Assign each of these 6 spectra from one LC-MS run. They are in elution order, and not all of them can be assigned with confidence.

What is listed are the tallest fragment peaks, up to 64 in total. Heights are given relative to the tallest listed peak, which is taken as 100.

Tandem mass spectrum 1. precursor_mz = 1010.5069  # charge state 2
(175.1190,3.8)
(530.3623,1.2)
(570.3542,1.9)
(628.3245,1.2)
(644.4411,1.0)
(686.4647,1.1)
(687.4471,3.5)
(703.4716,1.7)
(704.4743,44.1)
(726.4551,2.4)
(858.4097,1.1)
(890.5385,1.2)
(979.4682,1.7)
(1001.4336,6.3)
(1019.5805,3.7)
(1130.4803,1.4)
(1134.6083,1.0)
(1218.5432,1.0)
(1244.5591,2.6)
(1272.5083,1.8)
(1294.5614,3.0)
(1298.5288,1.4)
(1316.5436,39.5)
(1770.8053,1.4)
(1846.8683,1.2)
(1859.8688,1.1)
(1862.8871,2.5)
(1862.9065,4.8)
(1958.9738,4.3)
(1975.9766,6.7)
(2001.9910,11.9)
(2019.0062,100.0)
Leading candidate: [+304.2071]-TAEEEDEADPK[+304.2071]R with a sodium ion in place of a proton (+21.982 Da) (unlocalised), good, 90%
Source protein: Parathymosin (Ptms, P04550)
Measured neutral mass: 2018.999 Da
Labelled peaks: 175.12: y1, 704.47: y3, 890.54: y5, 1019.58: y6, 1134.61: y7, 628.32: b3, 1001.43: b6, 1130.48: b7, 1316.54: b9, 686.46: y3-H2O, 687.45: y3-NH3, 1298.53: b9-H2O, 530.36: int(PK[+304.2071])

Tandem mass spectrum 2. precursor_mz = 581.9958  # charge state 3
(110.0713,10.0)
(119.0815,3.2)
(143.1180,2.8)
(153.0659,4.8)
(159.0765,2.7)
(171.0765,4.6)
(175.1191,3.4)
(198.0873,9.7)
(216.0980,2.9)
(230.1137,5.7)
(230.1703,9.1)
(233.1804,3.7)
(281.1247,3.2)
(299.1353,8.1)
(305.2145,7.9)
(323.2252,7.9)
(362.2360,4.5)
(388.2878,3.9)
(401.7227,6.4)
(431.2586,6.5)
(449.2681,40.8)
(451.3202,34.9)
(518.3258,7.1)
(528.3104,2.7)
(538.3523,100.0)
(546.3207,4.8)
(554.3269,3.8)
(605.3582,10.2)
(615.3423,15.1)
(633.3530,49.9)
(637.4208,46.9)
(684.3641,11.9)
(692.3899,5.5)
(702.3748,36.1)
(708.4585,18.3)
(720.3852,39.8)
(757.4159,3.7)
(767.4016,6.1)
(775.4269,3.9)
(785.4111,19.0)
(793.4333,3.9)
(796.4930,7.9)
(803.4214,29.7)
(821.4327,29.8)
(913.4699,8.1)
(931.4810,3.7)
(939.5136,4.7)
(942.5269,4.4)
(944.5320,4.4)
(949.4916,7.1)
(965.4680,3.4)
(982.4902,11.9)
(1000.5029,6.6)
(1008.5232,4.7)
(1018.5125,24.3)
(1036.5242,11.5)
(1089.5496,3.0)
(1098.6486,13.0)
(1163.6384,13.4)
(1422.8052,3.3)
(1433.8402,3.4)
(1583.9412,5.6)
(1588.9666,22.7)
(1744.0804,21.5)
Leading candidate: [+304.2071]-GSPSSTQSAVSK[+304.2071], firm, 99%
Molecular formula: C61[13C]14H128N16[15N]4O26
Explained intensity: 69%
Source protein: NADH dehydrogenase [ubiquinone] iron-sulfur protein 7, mitochondrial (Ndufs7, A6K8N6)
Measured neutral mass: 1742.966 Da
Cleavage: one end was not made by the enzyme
Stretches of unproven order: none
Labelled peaks: 451.32: y1, 538.35: y2, 637.42: y3, 708.46: y4, 362.24: b1, 449.27: b2, 546.32: b3, 633.35: b4, 720.39: b5, 821.43: b6, 949.49: b7, 1036.52: b8, 431.26: b2-H2O, 528.31: b3-H2O, 615.34: b4-H2O, 702.37: b5-H2O, 803.42: b6-H2O, 931.48: b7-H2O, 1018.51: b8-H2O, 1089.55: b9-H2O, 518.33: a3, 605.36: a4, 692.39: a5, 793.43: a6, 1008.52: a8, 159.08: int(SA), 198.09: int(QS-H2O), 216.10: int(QS), 230.11: int(TQ), 305.21: cleaved tag

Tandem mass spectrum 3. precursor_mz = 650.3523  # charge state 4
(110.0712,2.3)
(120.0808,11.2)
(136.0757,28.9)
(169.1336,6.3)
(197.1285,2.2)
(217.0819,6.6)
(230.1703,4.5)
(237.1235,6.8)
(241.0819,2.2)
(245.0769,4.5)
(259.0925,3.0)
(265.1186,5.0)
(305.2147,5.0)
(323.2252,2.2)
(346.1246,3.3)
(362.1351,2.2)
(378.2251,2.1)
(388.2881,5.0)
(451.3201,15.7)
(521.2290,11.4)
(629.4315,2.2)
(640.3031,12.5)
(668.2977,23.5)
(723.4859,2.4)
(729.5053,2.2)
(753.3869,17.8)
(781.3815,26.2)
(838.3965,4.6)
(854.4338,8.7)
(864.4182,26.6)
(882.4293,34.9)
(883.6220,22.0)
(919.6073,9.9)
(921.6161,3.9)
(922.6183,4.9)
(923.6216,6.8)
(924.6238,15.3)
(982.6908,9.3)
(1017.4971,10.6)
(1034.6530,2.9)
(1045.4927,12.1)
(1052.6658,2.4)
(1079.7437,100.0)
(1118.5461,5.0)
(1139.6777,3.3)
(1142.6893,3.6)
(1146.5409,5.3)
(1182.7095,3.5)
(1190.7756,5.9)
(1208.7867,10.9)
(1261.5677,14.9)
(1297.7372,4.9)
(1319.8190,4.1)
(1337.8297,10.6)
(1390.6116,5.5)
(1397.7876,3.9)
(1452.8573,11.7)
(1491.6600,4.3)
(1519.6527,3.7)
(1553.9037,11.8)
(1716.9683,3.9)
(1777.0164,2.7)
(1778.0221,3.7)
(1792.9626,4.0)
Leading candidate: RGFC[+57.0215]FITYTDEEPVK[+304.2071]K[+304.2071], firm, 99%
Molecular formula: C106[13C]14H186N24[15N]4O33S
Explained intensity: 83%
Source protein: Heterogeneous nuclear ribonucleoprotein D-like (Hnrnpdl, Q3SWU3)
Measured neutral mass: 2597.380 Da
Stretches of unproven order: R1-C4
Labelled peaks: 451.32: y1, 883.62: y2, 982.69: y3, 1079.74: y4, 1208.79: y5, 1337.83: y6, 1452.86: y7, 1553.90: y8, 1716.97: y9, 521.23: b4, 668.30: b5, 781.38: b6, 882.43: b7, 1045.49: b8, 1146.54: b9, 1261.57: b10, 1390.61: b11, 1519.65: b12, 1190.78: y5-H2O, 1319.82: y6-H2O, 864.42: b7-H2O, 640.30: a5, 753.39: a6, 854.43: a7, 1017.50: a8, 1118.55: a9, 1491.66: a12, 169.13: int(PV-CO), 197.13: int(PV), 217.08: int(TD), 237.12: int(TY-CO), 241.08: int(EE-H2O), 245.08: int(DE), 259.09: int(EE), 265.12: int(TY), 346.12: int(TDE), 629.43: int(PVK[+304.2071]), 120.08: immonium F, 136.08: immonium Y, 305.21: cleaved tag

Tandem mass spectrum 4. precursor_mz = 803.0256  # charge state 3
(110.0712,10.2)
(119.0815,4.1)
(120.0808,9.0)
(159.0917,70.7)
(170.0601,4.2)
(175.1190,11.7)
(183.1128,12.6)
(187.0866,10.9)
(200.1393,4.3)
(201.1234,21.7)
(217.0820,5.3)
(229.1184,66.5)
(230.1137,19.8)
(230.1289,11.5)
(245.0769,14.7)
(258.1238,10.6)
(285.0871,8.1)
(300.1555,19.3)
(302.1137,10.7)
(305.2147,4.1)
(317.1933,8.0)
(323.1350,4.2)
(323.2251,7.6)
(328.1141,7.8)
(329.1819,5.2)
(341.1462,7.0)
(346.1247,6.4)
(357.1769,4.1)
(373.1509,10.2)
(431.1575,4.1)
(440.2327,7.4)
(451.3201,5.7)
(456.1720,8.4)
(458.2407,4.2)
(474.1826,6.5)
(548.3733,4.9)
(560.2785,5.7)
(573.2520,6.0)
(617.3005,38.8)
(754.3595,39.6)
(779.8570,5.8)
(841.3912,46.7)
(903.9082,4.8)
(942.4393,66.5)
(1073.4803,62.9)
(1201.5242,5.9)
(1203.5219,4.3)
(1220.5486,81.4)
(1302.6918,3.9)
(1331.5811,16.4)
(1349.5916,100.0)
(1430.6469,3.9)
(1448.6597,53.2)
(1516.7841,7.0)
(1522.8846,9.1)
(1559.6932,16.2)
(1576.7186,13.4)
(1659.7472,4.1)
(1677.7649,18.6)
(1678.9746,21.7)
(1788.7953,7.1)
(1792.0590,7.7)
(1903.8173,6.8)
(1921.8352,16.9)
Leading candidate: LDAWDETQVEFMTSHGNEAAR, firm, 99%
Molecular formula: C102H151N29O37S
Explained intensity: 86%
Measured neutral mass: 2406.055 Da
Stretches of unproven order: L1-D2, N17-E18
Labelled peaks: 175.12: y1, 317.19: y3, 560.28: y5, 617.30: y6, 754.36: y7, 841.39: y8, 942.44: y9, 1073.48: y10, 1220.55: y11, 1349.59: y12, 1448.66: y13, 1576.72: y14, 1677.76: y15, 903.91: y16++, 1921.84: y17, 229.12: b2, 300.16: b3, 1203.52: y11-NH3, 1331.58: y12-H2O, 1430.65: y13-H2O, 1559.69: y14-NH3, 779.86: y14-H2O++, 1659.75: y15-H2O, 1788.80: y16-H2O, 1903.82: y17-H2O, 201.12: a2, 217.08: int(DE-CO), 230.11: int(TQ), 230.13: int(AW-CO), 245.08: int(DE), 258.12: int(AW), 302.11: int(WD), 328.11: int(DET-H2O), 329.18: int(TQV), 346.12: int(DET), 357.18: int(QVE), 373.15: int(DAW), 431.16: int(WDE), 474.18: int(DETQ), 110.07: immonium H, 120.08: immonium F, 159.09: immonium W

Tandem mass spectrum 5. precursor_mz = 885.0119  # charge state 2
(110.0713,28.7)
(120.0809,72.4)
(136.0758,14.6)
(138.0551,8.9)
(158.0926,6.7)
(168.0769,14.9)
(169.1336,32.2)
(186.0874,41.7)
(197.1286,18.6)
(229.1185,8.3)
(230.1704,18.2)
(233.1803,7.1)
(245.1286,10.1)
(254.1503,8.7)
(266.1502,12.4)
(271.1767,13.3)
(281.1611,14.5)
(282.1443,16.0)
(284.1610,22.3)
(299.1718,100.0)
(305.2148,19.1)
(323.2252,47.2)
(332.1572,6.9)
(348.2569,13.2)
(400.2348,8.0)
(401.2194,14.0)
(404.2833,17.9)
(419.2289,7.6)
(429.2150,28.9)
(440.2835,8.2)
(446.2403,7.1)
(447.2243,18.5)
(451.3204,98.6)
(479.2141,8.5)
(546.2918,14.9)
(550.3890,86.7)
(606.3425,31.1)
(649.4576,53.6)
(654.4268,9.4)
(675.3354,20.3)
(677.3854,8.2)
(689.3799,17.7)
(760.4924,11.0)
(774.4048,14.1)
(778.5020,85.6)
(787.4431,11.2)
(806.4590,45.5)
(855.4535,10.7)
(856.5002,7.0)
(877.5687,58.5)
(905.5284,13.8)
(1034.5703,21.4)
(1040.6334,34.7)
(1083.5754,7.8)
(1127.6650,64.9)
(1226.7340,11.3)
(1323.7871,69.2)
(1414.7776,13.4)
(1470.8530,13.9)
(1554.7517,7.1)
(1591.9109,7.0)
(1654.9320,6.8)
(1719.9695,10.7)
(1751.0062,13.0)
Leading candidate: QGIFPVSYVEVVK[+304.2071], firm, 99%
Molecular formula: C78[13C]7H134N16[15N]2O22
Explained intensity: 71%
Source protein: Sorbin and SH3 domain-containing protein 2 (Sorbs2, O35413)
Measured neutral mass: 1768.009 Da
Stretches of unproven order: Q1-G2
Labelled peaks: 451.32: y1, 550.39: y2, 649.46: y3, 778.50: y4, 877.57: y5, 1040.63: y6, 1127.67: y7, 1226.73: y8, 1323.79: y9, 1470.85: y10, 186.09: b2, 299.17: b3, 446.24: b4, 760.49: y4-H2O, 168.08: b2-H2O, 281.16: b3-H2O, 282.14: b3-NH3, 429.22: b4-NH3, 158.09: a2, 271.18: a3, 169.13: int(PV-CO), 197.13: int(PV), 229.12: int(VE), 245.13: int(FP), 266.15: int(PVS-H2O), 284.16: int(PVS), 447.22: int(PVSY), 479.21: int(SYVE), 546.29: int(PVSYV), 675.34: int(PVSYVE), 120.08: immonium F, 136.08: immonium Y, 305.21: cleaved tag

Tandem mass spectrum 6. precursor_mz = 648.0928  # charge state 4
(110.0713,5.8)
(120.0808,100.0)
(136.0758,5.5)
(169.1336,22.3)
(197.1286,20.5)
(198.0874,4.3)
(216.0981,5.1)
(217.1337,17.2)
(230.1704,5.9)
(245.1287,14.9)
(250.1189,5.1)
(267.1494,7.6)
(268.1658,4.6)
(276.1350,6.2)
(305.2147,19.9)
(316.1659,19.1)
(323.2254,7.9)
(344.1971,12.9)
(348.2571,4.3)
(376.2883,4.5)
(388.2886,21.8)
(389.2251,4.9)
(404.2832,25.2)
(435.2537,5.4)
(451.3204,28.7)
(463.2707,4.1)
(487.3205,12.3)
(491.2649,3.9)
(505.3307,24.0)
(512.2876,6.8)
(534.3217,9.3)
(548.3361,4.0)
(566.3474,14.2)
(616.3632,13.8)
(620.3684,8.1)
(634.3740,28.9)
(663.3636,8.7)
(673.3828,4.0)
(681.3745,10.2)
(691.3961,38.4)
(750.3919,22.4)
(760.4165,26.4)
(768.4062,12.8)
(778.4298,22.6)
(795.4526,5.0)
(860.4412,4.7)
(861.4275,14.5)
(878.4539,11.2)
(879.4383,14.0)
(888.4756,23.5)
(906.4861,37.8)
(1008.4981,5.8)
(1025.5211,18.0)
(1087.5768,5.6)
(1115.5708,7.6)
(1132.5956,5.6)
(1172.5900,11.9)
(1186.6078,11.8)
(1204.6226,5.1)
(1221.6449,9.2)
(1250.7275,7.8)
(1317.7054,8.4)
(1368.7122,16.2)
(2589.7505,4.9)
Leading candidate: [+304.2071]-VTEGSQPFAPVFFQS[-18.0106]DDK[+304.2071], fair, 70% or [+304.2071]-VTEGSQPFAPVFFQSD[-18.0106]DK[+304.2071], speculative, 15% or none of these, speculative, 15%
Source protein: Microtubule-associated protein 2 (Map2, P15146)
Measured neutral mass: 2588.342 Da
Labelled peaks for the leading candidate: 451.32: y1, 566.35: y2, 681.37: y3, 750.39: y4, 878.45: y5, 1025.52: y6, 1172.59: y7, 1368.71: y9, 404.28: b1, 505.33: b2, 634.37: b3, 691.40: b4, 778.43: b5, 906.49: b6, 1221.64: b9, 548.34: y2-H2O, 663.36: y3-H2O, 860.44: y5-H2O, 861.43: y5-NH3, 1008.50: y6-NH3, 487.32: b2-H2O, 616.36: b3-H2O, 673.38: b4-H2O, 760.42: b5-H2O, 888.48: b6-H2O, 1132.60: b8-H2O, 1204.62: b9-NH3, 376.29: a1, 169.13: int(PV-CO), 197.13: int(PV), 198.09: int(QS[-18.0106]), 216.10: int(SQ), 217.13: int(PF-CO), 245.13: int(PF), 268.17: int(APV), 276.14: int(FQ), 316.17: int(PFA), 344.20: int(PVF), 491.26: int(PVFF), 512.29: int(PFAPV), 120.08: immonium F, 305.21: cleaved tag

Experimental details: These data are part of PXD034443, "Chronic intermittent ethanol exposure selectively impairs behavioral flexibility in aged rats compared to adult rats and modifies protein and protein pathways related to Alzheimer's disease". The sample is from Rattus norvegicus. Conditions of this sample: material: hippocampus; time: young adult (8 weeks old at start); tmt mix: ethanol gavage and water gavage rats; fraction: 4. Proteins were cut into peptides with trypsin. The peptides were measured on Q Exactive HF.